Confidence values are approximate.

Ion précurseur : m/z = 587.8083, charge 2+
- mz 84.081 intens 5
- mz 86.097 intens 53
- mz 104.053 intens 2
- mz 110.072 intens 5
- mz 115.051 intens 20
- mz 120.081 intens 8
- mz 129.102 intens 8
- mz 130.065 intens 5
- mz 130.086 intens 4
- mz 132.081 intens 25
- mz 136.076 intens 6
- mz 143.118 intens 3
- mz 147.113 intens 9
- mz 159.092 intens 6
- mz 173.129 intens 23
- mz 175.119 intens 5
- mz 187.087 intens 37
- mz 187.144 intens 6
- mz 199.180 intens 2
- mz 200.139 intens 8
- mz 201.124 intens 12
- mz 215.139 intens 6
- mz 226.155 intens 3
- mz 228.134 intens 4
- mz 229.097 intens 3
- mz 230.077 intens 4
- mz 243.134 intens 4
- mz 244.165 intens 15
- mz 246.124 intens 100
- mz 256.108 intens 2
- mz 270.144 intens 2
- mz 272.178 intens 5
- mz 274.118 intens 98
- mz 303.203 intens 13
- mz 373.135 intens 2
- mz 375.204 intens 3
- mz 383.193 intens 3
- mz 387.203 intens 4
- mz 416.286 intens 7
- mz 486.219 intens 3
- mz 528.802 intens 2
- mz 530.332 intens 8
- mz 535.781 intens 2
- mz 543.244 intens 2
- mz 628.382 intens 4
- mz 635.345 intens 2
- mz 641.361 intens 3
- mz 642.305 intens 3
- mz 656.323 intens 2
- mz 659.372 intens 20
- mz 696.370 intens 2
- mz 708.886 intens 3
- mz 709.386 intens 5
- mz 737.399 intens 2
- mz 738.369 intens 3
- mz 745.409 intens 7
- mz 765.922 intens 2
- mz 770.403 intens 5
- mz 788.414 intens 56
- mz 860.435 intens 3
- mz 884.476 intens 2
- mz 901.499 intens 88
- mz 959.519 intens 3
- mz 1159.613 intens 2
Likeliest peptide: SWIEENLGVK
Posterior probability: 99%
Modifications: none
Molecular formula: C53H83N13O17
Monoisotopic mass: 1173.6030 Da
Precursor mass error: -0.8 ppm
Intensity explained: 68%
Backbone bonds with an ion: 7 of 9
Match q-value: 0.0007
Residues the ladder does not order: S1-W2, G8-V9
Peak identities:
- 246.124: a2
- 274.118: b2
- 901.499: y8
- 788.414: y7
- 86.097: immonium L/I
- 659.372: y6
- 303.203: y3
- 147.113: y1
- 129.102: y1-H2O
- 200.139: int(NL-CO)
- 530.332: y5
- 416.286: y4
- 159.092: immonium W
- 215.139: int(IE-CO)
- 770.403: y7-H2O
- 84.081: immonium K-NH3
- 243.134: int(IE)
- 228.134: int(NL)
- 130.086: y1-NH3
- 387.203: b3
- 486.219: int(IEEN)
- 641.361: y6-H2O
- 535.781: y9-NH3(2+)
- 373.135: int(EEN)
- 884.476: y8-NH3
- 256.108: b2-H2O

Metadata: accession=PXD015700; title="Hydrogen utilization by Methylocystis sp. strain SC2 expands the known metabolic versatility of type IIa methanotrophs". The analysed material came from Methylocystis hydrogenophila. Conditions of this sample: strain: SC2; material: cells. For digestion, trypsin was used. Which instrument? Q Exactive.